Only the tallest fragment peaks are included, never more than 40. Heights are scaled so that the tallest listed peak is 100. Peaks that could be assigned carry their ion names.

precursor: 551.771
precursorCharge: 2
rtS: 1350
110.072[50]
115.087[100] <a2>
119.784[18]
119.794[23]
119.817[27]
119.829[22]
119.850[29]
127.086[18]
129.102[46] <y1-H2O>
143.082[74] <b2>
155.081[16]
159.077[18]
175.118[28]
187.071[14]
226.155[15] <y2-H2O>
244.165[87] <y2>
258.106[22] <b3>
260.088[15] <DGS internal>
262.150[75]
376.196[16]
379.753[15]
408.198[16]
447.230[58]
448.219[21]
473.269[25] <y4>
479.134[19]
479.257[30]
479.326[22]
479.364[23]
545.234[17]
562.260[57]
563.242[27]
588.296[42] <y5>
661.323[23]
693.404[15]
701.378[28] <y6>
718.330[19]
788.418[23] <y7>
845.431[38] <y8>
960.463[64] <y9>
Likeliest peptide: AADGSLDTQPK
How sure: high
Modified residues: none
Elemental formula: C45H75N13O19
Matched intensity: 45%
Bonds covered: 7 of 10
Protein's organism: Homo sapiens
Precursor neutral mass: 1101.527 Da
Order not fixed by the main ion series: T8-Q9, P10-K11

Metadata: Sample: Homo sapiens. Enzymatic digestion was performed using trypsin. Instrument and fragmentation method: Q Exactive, HCD.